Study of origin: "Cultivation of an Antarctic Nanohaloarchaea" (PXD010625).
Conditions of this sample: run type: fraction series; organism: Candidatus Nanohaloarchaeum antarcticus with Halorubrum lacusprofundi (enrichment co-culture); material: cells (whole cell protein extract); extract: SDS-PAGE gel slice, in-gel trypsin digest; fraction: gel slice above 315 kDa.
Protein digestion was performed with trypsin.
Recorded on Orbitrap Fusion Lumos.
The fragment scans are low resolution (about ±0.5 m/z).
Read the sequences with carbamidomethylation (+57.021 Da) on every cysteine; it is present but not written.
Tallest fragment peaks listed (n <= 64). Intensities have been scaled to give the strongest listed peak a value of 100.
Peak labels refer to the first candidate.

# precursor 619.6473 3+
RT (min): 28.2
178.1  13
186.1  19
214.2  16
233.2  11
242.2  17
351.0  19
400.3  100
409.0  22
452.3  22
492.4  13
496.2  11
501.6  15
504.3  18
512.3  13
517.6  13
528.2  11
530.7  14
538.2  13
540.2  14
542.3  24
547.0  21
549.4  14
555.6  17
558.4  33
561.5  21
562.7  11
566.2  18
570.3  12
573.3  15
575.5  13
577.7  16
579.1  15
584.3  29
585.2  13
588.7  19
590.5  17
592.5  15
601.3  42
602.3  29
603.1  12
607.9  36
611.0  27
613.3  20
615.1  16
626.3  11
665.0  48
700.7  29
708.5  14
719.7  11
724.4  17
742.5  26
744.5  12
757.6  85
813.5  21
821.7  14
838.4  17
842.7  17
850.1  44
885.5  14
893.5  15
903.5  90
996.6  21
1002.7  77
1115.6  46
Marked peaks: y3 +PRK at 400.3, y7 at 903.5, y7++ at 452.3, y8 +V at 1002.7, y9 +I at 1115.6, y9++ at 558.4, y10++ +V at 607.9, y11++ +N at 665.0, y12++ +A at 700.7, y13++ +N at 757.6, y14++ +Q at 821.7, y15++ +G at 850.1, y16++ +S at 893.5, b8 at 742.5, y7-H2O at 885.5, b6-NH3 at 512.3, b7-NH3 at 626.3, b8-H2O at 724.4
Plausible peptides: {"ASGQNANVIVCEVDPRK": "99%"}
PTMs: only the fixed ones | Elemental formula: C76H129N25O27S | Calculated mass: 1855.9210 Da | Mass error: -0.5 ppm | Matched intensity: 48% | Backbone bonds with an ion: 11 of 16 | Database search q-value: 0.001 | Measured neutral mass: 1855.920 Da | Residues the ladder does not order: C11-D14, P15-K17